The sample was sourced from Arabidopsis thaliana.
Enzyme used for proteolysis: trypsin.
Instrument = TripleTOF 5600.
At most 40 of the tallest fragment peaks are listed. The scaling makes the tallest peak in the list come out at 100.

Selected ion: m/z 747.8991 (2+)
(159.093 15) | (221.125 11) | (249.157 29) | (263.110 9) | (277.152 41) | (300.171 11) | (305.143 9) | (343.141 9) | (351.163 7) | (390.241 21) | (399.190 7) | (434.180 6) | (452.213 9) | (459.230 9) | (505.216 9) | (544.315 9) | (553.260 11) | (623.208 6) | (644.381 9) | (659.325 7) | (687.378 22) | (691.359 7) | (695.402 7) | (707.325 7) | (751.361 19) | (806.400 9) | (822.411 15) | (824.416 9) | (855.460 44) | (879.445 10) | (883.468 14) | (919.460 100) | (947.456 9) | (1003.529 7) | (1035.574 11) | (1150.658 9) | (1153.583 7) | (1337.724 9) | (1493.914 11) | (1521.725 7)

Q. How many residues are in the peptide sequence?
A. Its length is 13 residues.

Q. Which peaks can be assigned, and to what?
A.
351.163,y3+ +GM[+15.9949]K
452.213,y4+ +T
553.260,y5+ +T
751.361,y7+ +PT
822.411,y8+ +A
919.460,y9+ +P
277.152,b2+ +LY
390.241,b3+ +L
249.157,a2+
300.171,internal LW
159.093,imm W

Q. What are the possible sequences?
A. LYLWPAPTTTGM[+15.9949]K - near certain

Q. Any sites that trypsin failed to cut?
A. Missed sites: 0.

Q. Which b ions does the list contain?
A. b2 and b3.